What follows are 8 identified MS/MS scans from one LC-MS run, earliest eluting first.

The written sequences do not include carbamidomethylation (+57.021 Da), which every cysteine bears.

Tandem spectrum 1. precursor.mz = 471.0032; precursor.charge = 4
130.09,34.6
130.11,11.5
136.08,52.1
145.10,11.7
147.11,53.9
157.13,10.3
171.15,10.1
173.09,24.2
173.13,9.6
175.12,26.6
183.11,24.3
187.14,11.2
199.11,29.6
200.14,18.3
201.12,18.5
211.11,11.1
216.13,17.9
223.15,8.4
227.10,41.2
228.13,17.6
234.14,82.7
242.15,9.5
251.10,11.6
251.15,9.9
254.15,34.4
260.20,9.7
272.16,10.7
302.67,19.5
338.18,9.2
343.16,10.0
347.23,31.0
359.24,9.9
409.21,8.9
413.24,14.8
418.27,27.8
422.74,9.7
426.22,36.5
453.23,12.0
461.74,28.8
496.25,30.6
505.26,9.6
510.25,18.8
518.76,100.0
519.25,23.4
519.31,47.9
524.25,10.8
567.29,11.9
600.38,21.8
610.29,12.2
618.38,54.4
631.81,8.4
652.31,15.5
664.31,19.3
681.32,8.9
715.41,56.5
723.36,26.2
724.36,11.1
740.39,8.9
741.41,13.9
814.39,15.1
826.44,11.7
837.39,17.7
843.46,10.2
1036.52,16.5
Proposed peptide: AKDGTHIQANPEVTAISK selected as M+1
Match probability: 99%
Theoretical neutral mass: 1878.9799 Da | From protein: Ubiquitin protein ligase BRE1 (EmuJ_000836300, A0A068YBV6) | Taxon: Echinococcus multilocularis
Explained peaks:
m/z 518.76: b10²⁺
m/z 234.14: y2
m/z 618.38: y6
m/z 147.11: y1
m/z 519.31: y5
m/z 227.10: int(PE)
m/z 426.22: b8²⁺
m/z 130.09: y1-NH3
m/z 254.15: int(VTA-H2O)
m/z 347.23: y3
m/z 199.11: int(PE-CO)
m/z 461.74: b9²⁺
m/z 418.27: y4
m/z 183.11: b2-NH3
m/z 173.09: int(TA)
m/z 510.25: b10-NH3²⁺
m/z 201.12: y4-NH3²⁺
m/z 200.14: b2
m/z 216.13: y2-H2O
m/z 1036.52: b10
m/z 610.29: b6
m/z 453.23: b9-NH3²⁺
m/z 567.29: b11²⁺
m/z 145.10: int(TA-CO)
m/z 272.16: int(VTA)
m/z 251.15: int(HI)
m/z 422.74: y8²⁺
m/z 242.15: int(IQ)
m/z 631.81: b12²⁺
m/z 223.15: int(HI-CO)

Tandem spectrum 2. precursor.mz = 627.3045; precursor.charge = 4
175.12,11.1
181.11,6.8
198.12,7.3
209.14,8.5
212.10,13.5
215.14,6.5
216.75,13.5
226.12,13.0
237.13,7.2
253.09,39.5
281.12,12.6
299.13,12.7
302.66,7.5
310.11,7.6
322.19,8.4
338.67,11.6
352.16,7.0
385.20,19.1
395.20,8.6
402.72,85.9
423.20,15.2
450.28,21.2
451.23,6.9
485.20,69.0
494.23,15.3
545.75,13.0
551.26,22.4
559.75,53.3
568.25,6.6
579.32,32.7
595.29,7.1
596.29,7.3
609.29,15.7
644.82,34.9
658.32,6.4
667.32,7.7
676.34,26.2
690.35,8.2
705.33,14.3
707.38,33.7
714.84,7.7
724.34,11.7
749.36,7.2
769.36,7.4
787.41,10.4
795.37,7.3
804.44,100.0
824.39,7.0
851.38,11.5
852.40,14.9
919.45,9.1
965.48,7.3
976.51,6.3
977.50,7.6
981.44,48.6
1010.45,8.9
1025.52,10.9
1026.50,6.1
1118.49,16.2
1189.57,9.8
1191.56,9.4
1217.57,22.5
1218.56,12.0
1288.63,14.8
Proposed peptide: HDGLAGPGFEHVPGGSADPQEFRK selected as M+1
Match probability: 99%
Theoretical neutral mass: 2504.1833 Da | From protein: Glycoside hydrolase subgroup catalytic core (EmuJ_000059500, A0A087VXG1) | Taxon: Echinococcus multilocularis
Explained peaks:
m/z 804.44: y6
m/z 402.72: y6²⁺
m/z 485.20: int(PGGSAD)
m/z 559.75: b11²⁺
m/z 981.44: b10
m/z 253.09: b2
m/z 644.82: y12²⁺
m/z 707.38: y5
m/z 579.32: y4
m/z 1217.57: b12
m/z 551.26: b6
m/z 450.28: y3
m/z 1118.49: b11
m/z 609.29: b12²⁺
m/z 494.23: b5
m/z 423.20: b4
m/z 852.40: b9
m/z 1288.63: y12
m/z 705.33: b8
m/z 212.10: b4²⁺
m/z 226.12: int(PQ)
m/z 299.13: int(PGGS)
m/z 851.38: b18²⁺
m/z 787.41: y6-NH3
m/z 1189.57: a12
m/z 1191.56: y11
m/z 395.20: a4
m/z 209.14: int(HV-CO)
m/z 690.35: y5-NH3
m/z 667.32: int(PGFEHV)
m/z 714.84: b15²⁺
m/z 310.11: b3
m/z 596.29: y11²⁺
m/z 198.12: int(PQ-CO)
m/z 237.13: int(HV)
m/z 451.23: y7-H2O²⁺
m/z 568.25: int(PGFEH)

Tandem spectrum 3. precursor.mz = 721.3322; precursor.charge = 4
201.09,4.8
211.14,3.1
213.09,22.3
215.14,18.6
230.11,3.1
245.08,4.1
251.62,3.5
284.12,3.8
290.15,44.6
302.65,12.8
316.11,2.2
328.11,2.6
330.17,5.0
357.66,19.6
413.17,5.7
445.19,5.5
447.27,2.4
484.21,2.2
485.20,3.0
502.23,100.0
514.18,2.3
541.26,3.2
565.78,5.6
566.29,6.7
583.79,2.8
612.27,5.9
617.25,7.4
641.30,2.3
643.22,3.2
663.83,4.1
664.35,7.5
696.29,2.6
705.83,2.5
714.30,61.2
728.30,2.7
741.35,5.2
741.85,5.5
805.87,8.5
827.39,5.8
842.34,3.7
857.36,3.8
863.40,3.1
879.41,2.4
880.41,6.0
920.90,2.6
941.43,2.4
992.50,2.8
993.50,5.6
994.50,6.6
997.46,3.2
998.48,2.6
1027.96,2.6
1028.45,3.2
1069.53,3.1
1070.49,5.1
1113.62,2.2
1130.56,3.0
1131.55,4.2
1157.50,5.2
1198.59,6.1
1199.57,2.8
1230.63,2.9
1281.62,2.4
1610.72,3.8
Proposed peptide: TIDDPDAEKPKDWVDEAEIPDPDDR selected as M+1
Match probability: 90%
Theoretical neutral mass: 2880.2937 Da
Explained peaks:
m/z 502.23: y4
m/z 714.30: y6
m/z 290.15: y2
m/z 213.09: int(DP)
m/z 357.66: y6²⁺
m/z 215.14: b2
m/z 617.25: y5
m/z 827.39: y7
m/z 413.17: int(PDAE)
m/z 445.19: b4
m/z 330.17: b3
m/z 201.09: int(AE)
m/z 245.08: int(DE)
m/z 284.12: int(PDA)
m/z 857.36: b8
m/z 251.62: y4²⁺
m/z 541.26: int(PDAEK)
m/z 863.40: b15²⁺
m/z 211.14: int(IP)
m/z 485.20: y4-NH3
m/z 728.30: b7
m/z 328.11: int(DDP)
m/z 1027.96: b18²⁺
m/z 696.29: y6-H2O
m/z 316.11: int(DAE)
m/z 484.21: y4-H2O

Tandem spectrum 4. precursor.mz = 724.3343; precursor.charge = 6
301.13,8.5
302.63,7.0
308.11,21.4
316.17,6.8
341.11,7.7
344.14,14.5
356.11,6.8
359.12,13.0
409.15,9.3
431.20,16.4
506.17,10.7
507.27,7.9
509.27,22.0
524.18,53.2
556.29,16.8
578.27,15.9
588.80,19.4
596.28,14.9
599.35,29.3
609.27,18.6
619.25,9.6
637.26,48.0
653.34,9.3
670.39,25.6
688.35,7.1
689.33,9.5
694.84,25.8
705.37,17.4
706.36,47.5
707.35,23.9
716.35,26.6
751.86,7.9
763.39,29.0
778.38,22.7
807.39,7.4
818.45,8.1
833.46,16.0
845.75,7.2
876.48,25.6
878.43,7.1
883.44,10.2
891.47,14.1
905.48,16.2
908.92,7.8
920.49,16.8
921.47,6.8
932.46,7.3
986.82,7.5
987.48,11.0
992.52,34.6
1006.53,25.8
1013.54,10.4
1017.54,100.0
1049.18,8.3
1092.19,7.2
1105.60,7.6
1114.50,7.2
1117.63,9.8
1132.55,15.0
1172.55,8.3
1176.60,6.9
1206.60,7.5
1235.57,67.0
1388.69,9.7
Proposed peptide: CFTDLAGGDEEDAYFLSHRPTTPQQNPDYHLSAQSDKK selected as M+2
Match probability: 85%
Not ruled out: something else 15%
Theoretical neutral mass: 4337.9560 Da | From protein: glutamine--fructose-6-phosphate transaminase (isomerizing) (EmuJ_000097800, A0A087VYF2) | Taxon: Echinococcus multilocularis
Explained peaks:
m/z 524.18: b4
m/z 637.26: b5
m/z 763.39: y7
m/z 694.84: y12²⁺
m/z 876.48: y8
m/z 308.11: b2
m/z 588.80: y10²⁺
m/z 609.27: a5
m/z 359.12: int(GGDE)
m/z 506.17: b4-H2O
m/z 1013.54: y9
m/z 883.44: y23³⁺
m/z 1388.69: y12
m/z 619.25: b5-H2O
m/z 409.15: b3
m/z 507.27: y9²⁺
m/z 751.86: y13²⁺
m/z 986.82: y25³⁺
m/z 807.39: y14-NH3²⁺
m/z 932.46: y24³⁺
m/z 845.75: y22³⁺
m/z 1176.60: y10

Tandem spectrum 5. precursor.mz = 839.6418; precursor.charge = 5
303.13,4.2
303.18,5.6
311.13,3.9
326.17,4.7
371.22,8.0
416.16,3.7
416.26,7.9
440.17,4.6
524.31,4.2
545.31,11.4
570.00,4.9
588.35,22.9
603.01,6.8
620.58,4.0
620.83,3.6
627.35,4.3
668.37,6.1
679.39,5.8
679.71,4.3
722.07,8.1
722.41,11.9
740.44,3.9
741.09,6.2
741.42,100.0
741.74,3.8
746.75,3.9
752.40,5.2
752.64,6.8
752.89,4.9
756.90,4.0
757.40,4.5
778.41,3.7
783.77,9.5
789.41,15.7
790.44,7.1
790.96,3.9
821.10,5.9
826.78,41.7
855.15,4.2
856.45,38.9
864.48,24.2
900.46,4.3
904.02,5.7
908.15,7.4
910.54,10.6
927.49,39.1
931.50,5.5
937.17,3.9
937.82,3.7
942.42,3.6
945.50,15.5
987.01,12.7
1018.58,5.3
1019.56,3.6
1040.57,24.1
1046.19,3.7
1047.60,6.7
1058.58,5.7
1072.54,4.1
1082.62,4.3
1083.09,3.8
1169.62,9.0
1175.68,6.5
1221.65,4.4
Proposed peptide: RLEVEIVAHKPAVHQVTQQGQELMSNTELADPVEIQR selected as M+1
Match probability: 95%
Theoretical neutral mass: 4192.1699 Da | From protein: Spectrin alpha actinin (EmuJ_000151600, A0A087VZH0) | Taxon: Echinococcus multilocularis
Explained peaks:
m/z 741.42: y6
m/z 826.78: b22³⁺
m/z 927.49: y8
m/z 856.45: y7
m/z 864.48: b23³⁺
m/z 1040.57: y9
m/z 588.35: b10²⁺
m/z 722.41: b19³⁺ 13C
m/z 545.31: y4
m/z 910.54: b8
m/z 783.77: b21³⁺
m/z 1169.62: y10
m/z 722.07: b19³⁺
m/z 371.22: y6²⁺
m/z 416.26: y3
m/z 908.15: b24³⁺
m/z 790.44: b14²⁺
m/z 603.01: b16³⁺
m/z 1047.60: b9
m/z 1175.68: b10
m/z 679.39: b18³⁺
m/z 904.02: b16²⁺
m/z 303.18: y2
m/z 1018.58: b18²⁺
m/z 570.00: b15³⁺
m/z 326.17: int(PVE)
m/z 1082.62: b19²⁺
m/z 627.35: b5
m/z 303.13: int(SNT)
m/z 524.31: b9²⁺
m/z 740.44: b6
m/z 937.17: b25³⁺

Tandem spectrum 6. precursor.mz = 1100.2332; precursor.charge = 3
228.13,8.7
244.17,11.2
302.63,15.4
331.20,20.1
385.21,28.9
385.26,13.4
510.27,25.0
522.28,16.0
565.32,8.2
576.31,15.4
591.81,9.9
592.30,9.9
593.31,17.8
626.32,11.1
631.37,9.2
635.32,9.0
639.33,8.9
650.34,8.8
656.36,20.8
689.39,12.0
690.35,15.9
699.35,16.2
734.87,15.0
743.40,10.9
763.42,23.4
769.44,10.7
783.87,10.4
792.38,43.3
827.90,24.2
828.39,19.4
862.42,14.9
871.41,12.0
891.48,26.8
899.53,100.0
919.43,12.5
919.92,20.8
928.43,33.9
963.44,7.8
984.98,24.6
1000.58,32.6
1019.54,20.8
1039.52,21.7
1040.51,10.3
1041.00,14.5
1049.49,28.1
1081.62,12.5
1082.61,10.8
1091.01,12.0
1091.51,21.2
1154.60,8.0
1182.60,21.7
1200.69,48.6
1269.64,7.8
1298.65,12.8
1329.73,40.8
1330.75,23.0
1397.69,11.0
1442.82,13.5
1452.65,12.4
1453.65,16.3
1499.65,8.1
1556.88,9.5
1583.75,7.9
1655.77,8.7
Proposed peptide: RLDHAGLQQYSQADASNLEVTTPLLNSSLR selected as M+1
Match probability: 99%
Theoretical neutral mass: 3296.6749 Da | From protein: Talin 2 (EmuJ_001166200, A0A068XTY4) | Taxon: Echinococcus multilocularis
Explained peaks:
m/z 899.53: y8
m/z 1200.69: y11
m/z 792.38: b14²⁺
m/z 1329.73: y12
m/z 928.43: b17²⁺
m/z 1000.58: y9
m/z 1049.49: b19²⁺
m/z 891.48: b8
m/z 510.27: b9²⁺
m/z 984.98: b18²⁺
m/z 827.90: b15²⁺
m/z 763.42: b7
m/z 1182.60: b10
m/z 1019.54: b9
m/z 656.36: y12-H2O²⁺
m/z 919.92: b17-NH3²⁺
m/z 593.31: b5
m/z 699.35: b12²⁺
m/z 522.28: b4
m/z 690.35: b12-H2O²⁺
m/z 576.31: y5
m/z 734.87: b13²⁺
m/z 862.42: b16-H2O²⁺
m/z 1041.00: b19-NH3²⁺
m/z 1442.82: y13
m/z 919.43: b17-H2O²⁺
m/z 871.41: b16²⁺
m/z 689.39: y6
m/z 626.32: b11-H2O²⁺
m/z 1397.69: b12
m/z 783.87: b14-NH3²⁺
m/z 1040.51: b19-H2O²⁺
m/z 591.81: b10²⁺
m/z 1556.88: y14
m/z 635.32: b11²⁺
m/z 650.34: b6
m/z 228.13: int(NL)
m/z 565.32: a5
m/z 1154.60: a10
m/z 1583.75: b14
m/z 1269.64: b11

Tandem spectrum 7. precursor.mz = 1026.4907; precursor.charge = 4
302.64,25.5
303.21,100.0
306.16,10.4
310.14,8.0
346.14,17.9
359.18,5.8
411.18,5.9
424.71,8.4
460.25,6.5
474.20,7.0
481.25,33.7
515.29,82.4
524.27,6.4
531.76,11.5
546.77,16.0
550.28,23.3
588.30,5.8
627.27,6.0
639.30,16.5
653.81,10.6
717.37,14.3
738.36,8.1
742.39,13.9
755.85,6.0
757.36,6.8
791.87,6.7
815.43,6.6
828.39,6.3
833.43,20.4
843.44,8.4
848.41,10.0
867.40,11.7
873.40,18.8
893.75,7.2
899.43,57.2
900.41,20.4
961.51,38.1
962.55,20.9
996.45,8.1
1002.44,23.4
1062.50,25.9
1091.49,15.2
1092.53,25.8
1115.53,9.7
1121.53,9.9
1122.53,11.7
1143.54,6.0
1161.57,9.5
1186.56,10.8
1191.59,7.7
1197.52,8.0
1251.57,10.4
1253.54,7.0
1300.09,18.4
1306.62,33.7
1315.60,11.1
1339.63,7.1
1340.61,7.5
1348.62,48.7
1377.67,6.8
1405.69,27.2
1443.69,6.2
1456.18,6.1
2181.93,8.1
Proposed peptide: MLPHAPSVQMVDVPPDTIDVEEQEKEAIENEDPDKR selected as M+2
Match probability: 99%
Theoretical neutral mass: 4099.9354 Da
Explained peaks:
m/z 303.21: y2
m/z 515.29: y4
m/z 899.43: y23³⁺
m/z 1348.62: y23²⁺
m/z 481.25: b9²⁺
m/z 1306.62: b12
m/z 1405.69: b13
m/z 1092.53: b10
m/z 1002.44: y8
m/z 550.28: b5
m/z 833.43: b8
m/z 873.40: y7
m/z 1300.09: y22²⁺
m/z 346.14: int(MVD)
m/z 546.77: b10²⁺
m/z 1315.60: y11
m/z 1186.56: y10
m/z 653.81: b12²⁺
m/z 306.16: int(PHA)
m/z 1251.57: y21²⁺
m/z 1115.53: y9
m/z 310.14: int(PPD)
m/z 1191.59: b11
m/z 1339.63: y23-H2O²⁺
m/z 474.20: int(QMVD)
m/z 791.87: b15-NH3²⁺
m/z 815.43: b8-H2O
m/z 1443.69: y12
m/z 1143.54: y19²⁺
m/z 411.18: int(PPDT)

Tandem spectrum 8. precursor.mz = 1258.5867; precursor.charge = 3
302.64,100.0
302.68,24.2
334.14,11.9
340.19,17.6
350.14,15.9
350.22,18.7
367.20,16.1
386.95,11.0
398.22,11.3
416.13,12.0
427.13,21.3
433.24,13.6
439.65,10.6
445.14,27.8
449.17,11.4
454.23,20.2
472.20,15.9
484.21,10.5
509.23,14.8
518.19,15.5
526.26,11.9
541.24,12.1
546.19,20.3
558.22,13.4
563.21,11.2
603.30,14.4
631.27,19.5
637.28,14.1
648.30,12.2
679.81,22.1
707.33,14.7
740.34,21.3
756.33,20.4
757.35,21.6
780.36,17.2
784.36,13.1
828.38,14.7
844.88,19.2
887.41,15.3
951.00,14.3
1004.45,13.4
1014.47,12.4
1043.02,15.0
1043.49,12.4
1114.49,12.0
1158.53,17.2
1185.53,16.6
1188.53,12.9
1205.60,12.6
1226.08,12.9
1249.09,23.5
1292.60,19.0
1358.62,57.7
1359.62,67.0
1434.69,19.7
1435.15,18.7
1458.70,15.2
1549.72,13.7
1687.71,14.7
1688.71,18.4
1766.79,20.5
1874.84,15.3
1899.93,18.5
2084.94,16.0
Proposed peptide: FGEDNIEVFHSHFQ[+0.9840]PLEWTVPHRPDNTCYAK selected as M+2
Match probability: 90%
Theoretical neutral mass: 3770.7212 Da | From protein: thioredoxin-disulfide reductase (NADPH) (EmuJ_000222300, A0A087W1F1) | Taxon: Echinococcus multilocularis
Explained peaks:
m/z 1359.62: y11 13C
m/z 1358.62: y11
m/z 1249.09: y20²⁺
m/z 679.81: y11²⁺
m/z 756.33: y6
m/z 546.19: b5-NH3
m/z 1434.69: y23²⁺
m/z 844.88: b14²⁺
m/z 1292.60: y21²⁺
m/z 1688.71: b14
m/z 340.19: int(Q[+0.9840]PL)
m/z 780.36: b13²⁺
m/z 472.20: int(EDNI)
m/z 509.23: int(FHSH)
m/z 603.30: int(PHRPD)
m/z 1188.53: b10
m/z 1014.47: b17²⁺
m/z 541.24: y4
m/z 334.14: b3
m/z 449.17: b4
m/z 563.21: b5

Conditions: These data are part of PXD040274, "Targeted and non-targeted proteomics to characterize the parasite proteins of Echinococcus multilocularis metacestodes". Species of origin: Echinococcus multilocularis. Experimental condition: material: metacestode vesicle tissue; method: nanoLC C18, Q Exactive, data-dependent label-free. Proteins were cut into peptides with trypsin. These are HCD spectra.